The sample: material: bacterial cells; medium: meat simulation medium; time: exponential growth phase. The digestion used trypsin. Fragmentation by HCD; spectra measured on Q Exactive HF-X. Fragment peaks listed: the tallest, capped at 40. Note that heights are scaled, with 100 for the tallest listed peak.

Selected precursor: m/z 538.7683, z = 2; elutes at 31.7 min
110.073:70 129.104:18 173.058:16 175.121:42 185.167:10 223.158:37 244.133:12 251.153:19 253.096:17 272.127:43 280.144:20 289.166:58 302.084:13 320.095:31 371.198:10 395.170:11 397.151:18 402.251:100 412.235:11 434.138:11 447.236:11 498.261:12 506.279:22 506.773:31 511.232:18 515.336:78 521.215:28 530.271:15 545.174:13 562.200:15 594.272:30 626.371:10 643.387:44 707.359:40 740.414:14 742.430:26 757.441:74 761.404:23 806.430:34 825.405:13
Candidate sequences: {"DGM[Oxidation]NQILNR": "secure"}
Molecular formula: C42H73N15O16S
Calculated monoisotopic mass: 1075.5080 Da
Intensity explained: 43%
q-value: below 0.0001
Source protein: Asp23/Gls24 family envelope stress response protein (KII88_03835, A0AB35FZB4)
Location: 44-52
Measured neutral mass: 1075.522 Da
Assignments: b2 at 173.058, y1 at 175.121, y2 at 289.166, b3-H2O at 302.084, b3 at 320.095, y3 at 402.251, b4 at 434.138, y4 at 515.336, b5-NH3 at 545.174, b5 at 562.200, y5-NH3 at 626.371, y6-NH3 at 740.414, y6 at 757.441
Probably mixed in: DGVVIM[Oxidation]NASR (2+), giving b3 at 272.127, b4 at 371.198, y4 at 447.236, y5 at 594.272, y6 at 707.359, y7 at 806.430